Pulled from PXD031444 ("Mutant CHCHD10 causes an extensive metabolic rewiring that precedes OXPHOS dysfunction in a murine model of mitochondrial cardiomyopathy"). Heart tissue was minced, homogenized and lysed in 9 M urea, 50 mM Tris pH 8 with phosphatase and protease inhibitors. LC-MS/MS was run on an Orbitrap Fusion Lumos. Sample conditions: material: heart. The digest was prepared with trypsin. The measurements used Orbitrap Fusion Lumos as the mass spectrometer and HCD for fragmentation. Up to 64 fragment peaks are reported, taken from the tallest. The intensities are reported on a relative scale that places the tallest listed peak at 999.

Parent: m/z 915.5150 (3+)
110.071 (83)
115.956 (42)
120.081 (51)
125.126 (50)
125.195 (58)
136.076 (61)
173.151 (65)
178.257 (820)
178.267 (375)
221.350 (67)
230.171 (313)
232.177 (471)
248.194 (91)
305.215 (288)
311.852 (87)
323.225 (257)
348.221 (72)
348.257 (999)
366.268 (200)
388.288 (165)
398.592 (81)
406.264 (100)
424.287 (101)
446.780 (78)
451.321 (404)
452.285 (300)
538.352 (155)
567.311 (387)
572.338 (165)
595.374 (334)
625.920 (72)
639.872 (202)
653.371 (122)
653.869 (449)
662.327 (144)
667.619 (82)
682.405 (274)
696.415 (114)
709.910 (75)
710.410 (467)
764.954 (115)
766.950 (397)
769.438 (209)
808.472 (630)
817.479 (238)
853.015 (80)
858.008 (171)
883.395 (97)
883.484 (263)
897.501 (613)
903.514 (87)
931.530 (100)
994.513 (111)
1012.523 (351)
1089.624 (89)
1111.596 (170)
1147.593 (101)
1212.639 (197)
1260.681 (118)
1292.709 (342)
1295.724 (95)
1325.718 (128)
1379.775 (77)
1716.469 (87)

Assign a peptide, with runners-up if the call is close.
(tmtpro)-FDSGK(tmtpro)YILTVENSSGSK(tmtpro) (confidence 99%)

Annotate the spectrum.
b9-H2O++ 808.472; b7++ 710.410; b6++ 653.869; y1 451.321; b8++ 766.950; b2 567.311; y7 1012.523; y3 595.374; b1 452.285; tag ion 305.215; y4 682.405; y6 883.484; b9++ 817.479; y5 769.438; y9 1212.639; b10-H2O++ 858.008; y8 1111.596; b5++ 572.338; y2 538.352; y10 1325.718; y7-H2O 994.513; a1 424.287; b11++ 931.530; y15++ 1089.624; imm Y 136.076; imm F 120.081

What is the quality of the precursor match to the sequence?
The theoretical m/z is 915.5144, which gives an error of +0.6 ppm.

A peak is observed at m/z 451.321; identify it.
m/z 451.321 is y1: the last residue (K), charge 1+.